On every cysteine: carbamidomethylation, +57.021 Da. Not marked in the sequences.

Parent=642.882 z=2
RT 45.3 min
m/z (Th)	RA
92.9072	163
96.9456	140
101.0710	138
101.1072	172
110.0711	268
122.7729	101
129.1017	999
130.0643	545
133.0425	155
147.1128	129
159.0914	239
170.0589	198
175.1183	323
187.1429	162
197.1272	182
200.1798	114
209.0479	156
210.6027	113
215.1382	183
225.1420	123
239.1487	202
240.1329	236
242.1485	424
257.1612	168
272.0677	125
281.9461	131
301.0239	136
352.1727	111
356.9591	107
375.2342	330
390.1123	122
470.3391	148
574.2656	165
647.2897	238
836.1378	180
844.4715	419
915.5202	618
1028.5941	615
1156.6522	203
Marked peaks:
101.0710 immonium Q
101.1072 a1
175.1183 y1
239.1487 b2-H2O
240.1329 b2-NH3
242.1485 int. IAG
257.1612 b2
375.2342 y3
915.5202 y9
1028.5941 y10
1156.6522 y11
Candidates, best first:
1) KQIAGAILDTVR | probable, 90%
Mods: none; Elemental formula: C56H101N17O17; Monoisotopic mass: 1283.7561 Da; Matched intensity: 37%; Cleavages seen: 5 of 11; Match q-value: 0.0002; Protein match: Branched-chain-amino-acid aminotransferase (ilvE, A0A0K2GA12); Location: 76-87; Organism: Nitrospira moscoviensis; Order not shown by the fragments: A4-D9, T10-V11

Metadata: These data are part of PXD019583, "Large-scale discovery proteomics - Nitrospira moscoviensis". The material is from Nitrospira moscoviensis. Sample details: run type: fraction series; strain: M-1; genome: NZ_CP011801.1; material: cells; medium: NOB mineral salts medium with nitrite; setting: membrane bioreactor, steady state; extract: soluble protein fraction, high pH reversed-phase fractionated; fraction: high pH fraction 5. Protease used: trypsin. Measured on Q Exactive.